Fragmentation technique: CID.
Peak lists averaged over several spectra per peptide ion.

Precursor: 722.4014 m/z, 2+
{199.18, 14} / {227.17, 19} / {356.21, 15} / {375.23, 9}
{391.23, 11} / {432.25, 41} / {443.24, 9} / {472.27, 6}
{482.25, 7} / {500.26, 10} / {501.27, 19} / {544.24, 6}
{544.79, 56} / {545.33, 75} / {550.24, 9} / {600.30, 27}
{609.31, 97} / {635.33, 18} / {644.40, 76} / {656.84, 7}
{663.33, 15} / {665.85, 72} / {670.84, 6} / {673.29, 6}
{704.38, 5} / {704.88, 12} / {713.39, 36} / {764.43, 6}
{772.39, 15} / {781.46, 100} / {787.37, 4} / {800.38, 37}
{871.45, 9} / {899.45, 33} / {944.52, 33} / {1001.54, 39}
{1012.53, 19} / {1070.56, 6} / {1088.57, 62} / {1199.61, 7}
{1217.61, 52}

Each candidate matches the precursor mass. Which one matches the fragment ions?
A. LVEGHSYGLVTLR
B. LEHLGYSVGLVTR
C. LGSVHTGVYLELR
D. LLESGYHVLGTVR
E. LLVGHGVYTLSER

LLESGYHVLGTVR, choice D. The number of matched b and y ions is 2 for A, 8 for B, 2 for C, 23 for D and 5 for E.

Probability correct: 99%
Marked peaks: a2 = 199.18 | b2 = 227.17 | b3 = 356.21 | y3 = 375.23 | y7^2 = 391.23 | y4 = 432.25 | b4 = 443.24 | a5 = 472.27 | b5-18 = 482.25 | b5 = 500.26 | y9^2 = 501.27 | y10^2 = 544.79 | y5 = 545.33 | y11-18^2 = 600.30 | y11^2 = 609.31 | b12^2 = 635.33 | y6 = 644.40 | y12-18^2 = 656.84 | b6 = 663.33 | y12^2 = 665.85 | precursor-18^2 = 713.39 | y7-17 = 764.43 | a7 = 772.39 | y7 = 781.46 | b7 = 800.38 | a8 = 871.45 | b8 = 899.45 | y8 = 944.52 | y9 = 1001.54 | b9 = 1012.53 | y10-18 = 1070.56 | y10 = 1088.57 | y11-18 = 1199.61 | y11 = 1217.61